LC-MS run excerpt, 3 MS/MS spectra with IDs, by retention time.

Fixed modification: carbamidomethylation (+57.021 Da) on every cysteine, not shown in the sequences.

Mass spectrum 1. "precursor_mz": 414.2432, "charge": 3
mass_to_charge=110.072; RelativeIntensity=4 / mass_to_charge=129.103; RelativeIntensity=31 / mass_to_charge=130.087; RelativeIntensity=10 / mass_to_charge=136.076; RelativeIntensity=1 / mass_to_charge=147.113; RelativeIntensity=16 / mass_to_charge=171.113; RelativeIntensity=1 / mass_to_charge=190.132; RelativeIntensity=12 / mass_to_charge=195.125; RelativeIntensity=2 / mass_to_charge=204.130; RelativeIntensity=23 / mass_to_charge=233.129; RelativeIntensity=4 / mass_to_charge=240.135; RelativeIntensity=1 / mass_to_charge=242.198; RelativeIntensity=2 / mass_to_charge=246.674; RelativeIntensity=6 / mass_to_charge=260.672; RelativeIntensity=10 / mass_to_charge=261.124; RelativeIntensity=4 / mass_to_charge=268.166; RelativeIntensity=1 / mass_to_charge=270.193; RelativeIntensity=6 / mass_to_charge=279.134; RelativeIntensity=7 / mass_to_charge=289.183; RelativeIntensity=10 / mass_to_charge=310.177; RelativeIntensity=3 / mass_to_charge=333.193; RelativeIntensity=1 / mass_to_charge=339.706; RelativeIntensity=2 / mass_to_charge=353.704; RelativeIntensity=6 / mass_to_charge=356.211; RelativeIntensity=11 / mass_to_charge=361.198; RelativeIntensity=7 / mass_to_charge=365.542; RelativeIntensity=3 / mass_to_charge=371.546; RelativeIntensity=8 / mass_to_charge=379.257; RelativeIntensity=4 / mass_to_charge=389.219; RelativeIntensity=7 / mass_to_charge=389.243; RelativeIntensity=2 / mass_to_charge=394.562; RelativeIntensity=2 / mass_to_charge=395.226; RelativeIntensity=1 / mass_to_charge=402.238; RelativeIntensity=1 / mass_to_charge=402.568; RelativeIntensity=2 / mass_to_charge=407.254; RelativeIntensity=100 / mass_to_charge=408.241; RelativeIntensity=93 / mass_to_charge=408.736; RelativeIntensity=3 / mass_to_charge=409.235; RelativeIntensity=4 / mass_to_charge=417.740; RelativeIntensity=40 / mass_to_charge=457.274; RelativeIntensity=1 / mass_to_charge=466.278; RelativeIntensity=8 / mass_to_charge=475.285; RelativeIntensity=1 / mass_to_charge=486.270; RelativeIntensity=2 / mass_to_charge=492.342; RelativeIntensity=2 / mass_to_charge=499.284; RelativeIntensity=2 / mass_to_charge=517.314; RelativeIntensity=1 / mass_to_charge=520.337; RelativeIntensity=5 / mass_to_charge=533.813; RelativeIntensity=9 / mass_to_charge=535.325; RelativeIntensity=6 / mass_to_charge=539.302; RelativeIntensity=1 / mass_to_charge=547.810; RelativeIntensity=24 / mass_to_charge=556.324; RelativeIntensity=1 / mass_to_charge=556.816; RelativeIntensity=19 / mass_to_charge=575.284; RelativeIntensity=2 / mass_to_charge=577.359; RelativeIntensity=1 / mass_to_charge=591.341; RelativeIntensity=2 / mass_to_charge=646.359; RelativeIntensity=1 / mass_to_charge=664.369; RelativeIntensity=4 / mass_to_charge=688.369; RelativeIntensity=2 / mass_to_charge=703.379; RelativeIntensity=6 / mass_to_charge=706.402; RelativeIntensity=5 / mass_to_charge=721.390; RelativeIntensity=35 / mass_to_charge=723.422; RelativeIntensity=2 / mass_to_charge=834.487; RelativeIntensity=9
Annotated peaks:
147.113  y1
310.177  y2
535.325  y4
268.166  y4^2+
664.369  y5
721.390  y6
361.198  y6^2+
417.740  y7^2+
486.270  y8^2+
270.193  b2
407.254  b3
204.130  b3^2+
520.337  b4
260.672  b4^2+
577.359  b5
289.183  b5^2+
706.402  b6
353.704  b6^2+
466.278  b8^2+
547.810  b9^2+
129.103  y1-18
130.087  y1-17
389.219  y3-18
517.314  y4-18
646.359  y5-18
703.379  y6-18
408.736  y7-18^2+
533.813  y9-18^2+
389.243  b3-18
195.125  b3-18^2+
409.235  b7-17^2+
457.274  b8-18^2+
539.302  b9-17^2+
242.198  a2
379.257  a3
492.342  a4
408.241  precursor-18^3+
171.113  int. IG
233.129  int. PY-28
261.124  int. PY
110.072  imm(H)
136.076  imm(Y)
Ranked matches:
* RIHIGEKPYK, 0.99
Chemical formula: C57H93N17O14
Monoisotopic mass: 1239.7088 Da
Mass error: -0.8 ppm
Stretches of unproven order: R1-I2, K7-P8

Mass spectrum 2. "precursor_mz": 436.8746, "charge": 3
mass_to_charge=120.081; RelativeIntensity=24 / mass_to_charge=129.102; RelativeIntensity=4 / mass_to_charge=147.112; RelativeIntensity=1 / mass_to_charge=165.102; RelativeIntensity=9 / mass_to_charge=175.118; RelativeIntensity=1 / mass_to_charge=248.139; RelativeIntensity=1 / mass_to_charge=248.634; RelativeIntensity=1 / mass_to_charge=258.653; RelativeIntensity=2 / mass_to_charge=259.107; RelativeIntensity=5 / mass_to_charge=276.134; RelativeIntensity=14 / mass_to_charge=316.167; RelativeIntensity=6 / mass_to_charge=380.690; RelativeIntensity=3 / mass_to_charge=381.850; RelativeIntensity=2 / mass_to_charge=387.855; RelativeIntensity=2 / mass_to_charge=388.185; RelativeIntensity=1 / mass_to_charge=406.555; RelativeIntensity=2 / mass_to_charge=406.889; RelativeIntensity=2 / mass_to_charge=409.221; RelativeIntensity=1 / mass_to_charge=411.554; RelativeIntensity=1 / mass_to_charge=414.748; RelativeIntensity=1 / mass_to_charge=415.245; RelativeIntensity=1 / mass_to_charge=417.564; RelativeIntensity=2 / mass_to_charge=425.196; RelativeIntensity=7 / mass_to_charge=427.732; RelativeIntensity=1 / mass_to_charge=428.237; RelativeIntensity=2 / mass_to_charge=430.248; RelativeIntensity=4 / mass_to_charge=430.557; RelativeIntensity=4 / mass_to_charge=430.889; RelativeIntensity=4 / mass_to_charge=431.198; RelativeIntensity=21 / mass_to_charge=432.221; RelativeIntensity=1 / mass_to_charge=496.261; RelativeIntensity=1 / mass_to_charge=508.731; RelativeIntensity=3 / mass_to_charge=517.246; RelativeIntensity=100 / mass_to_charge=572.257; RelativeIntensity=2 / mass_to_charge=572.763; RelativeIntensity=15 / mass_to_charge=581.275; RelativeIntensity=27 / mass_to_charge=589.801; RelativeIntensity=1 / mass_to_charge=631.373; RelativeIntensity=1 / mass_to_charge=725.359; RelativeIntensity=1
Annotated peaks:
175.118  y1
258.653  y4^2+
316.167  y5^2+
380.690  y6^2+
517.246  y8^2+
581.275  y9^2+
387.855  y9^3+
276.134  b2
508.731  y8-17^2+
572.763  y9-17^2+
259.107  b2-17
248.139  a2
431.198  precursor-17^3+
120.081  imm(F)
Ranked matches:
* FQCIEDRNAR, 0.99
Chemical formula: C53H85N19O18S
Monoisotopic mass: 1307.6041 Da
Mass error: -1.6 ppm
Stretches of unproven order: C3-I4, R7-A9

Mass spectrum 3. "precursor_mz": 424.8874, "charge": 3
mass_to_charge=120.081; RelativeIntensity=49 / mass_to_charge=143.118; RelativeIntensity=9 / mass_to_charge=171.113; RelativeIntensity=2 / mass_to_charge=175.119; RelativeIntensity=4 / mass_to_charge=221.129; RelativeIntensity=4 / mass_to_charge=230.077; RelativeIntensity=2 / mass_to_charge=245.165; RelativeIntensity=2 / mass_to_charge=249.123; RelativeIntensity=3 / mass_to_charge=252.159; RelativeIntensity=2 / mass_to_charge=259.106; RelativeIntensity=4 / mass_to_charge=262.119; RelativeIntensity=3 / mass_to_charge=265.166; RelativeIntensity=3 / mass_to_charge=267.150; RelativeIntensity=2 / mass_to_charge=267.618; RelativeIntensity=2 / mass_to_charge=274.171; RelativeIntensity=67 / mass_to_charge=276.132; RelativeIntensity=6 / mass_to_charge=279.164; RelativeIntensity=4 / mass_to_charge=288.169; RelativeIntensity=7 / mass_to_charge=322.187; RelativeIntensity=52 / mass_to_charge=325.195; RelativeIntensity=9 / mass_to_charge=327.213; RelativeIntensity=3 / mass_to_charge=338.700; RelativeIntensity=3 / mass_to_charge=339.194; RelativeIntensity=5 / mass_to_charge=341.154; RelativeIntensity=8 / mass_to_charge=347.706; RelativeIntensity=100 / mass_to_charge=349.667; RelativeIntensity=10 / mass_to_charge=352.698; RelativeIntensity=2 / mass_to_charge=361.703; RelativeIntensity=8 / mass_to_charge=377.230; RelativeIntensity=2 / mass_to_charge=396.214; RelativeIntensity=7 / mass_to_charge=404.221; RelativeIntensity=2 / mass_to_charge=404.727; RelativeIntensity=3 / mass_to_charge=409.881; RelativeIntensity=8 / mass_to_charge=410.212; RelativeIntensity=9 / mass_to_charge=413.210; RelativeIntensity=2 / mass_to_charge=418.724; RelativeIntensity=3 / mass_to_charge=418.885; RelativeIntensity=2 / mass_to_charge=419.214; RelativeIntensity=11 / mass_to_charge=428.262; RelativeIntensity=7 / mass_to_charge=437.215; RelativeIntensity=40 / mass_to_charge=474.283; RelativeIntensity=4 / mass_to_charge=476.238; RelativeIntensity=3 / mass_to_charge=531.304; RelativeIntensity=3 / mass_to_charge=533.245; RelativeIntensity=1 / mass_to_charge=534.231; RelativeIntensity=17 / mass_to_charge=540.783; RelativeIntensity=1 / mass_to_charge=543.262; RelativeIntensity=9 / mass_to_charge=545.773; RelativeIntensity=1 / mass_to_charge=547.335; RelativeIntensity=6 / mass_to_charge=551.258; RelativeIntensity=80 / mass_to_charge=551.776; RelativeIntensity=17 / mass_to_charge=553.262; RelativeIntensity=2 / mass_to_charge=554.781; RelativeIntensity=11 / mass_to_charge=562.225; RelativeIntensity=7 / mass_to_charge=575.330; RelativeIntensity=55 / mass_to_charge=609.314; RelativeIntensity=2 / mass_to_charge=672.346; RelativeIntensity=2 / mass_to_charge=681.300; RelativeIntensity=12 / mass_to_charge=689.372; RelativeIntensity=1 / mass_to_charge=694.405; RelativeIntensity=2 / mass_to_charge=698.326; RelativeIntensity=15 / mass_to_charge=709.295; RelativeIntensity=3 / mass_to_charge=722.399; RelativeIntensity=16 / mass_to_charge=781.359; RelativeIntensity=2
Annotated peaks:
175.119  y1
322.187  y2
437.215  y3
551.258  y4
276.132  y4^2+
698.326  y5
349.667  y5^2+
551.776  y8^2+
171.113  b2
327.213  b3
428.262  b4
575.330  b5
288.169  b5^2+
722.399  b6
361.703  b6^2+
418.724  b7^2+
476.238  b8^2+
533.245  y4-18
534.231  y4-17
267.618  y4-17^2+
681.300  y5-17
341.154  y5-17^2+
543.262  y8-17^2+
279.164  b5-18^2+
352.698  b6-18^2+
410.212  b7-17^2+
143.118  a2
547.335  a5
694.405  a6
418.885  precursor-18^3+
419.214  precursor-17^3+
221.129  int. TF-28
230.077  int. ND
249.123  int. TF
262.119  int. FN
120.081  imm(F)
Ranked matches:
* GLRTFFNDFR, 0.99
Chemical formula: C59H85N17O15
Monoisotopic mass: 1271.6411 Da
Mass error: -0.6 ppm
Stretches of unproven order: G1-L2

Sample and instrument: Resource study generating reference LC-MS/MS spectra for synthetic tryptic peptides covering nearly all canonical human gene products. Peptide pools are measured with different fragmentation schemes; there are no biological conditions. Experimental condition: run type: standard. The fragments were produced by HCD. The sample consists of synthetic peptides.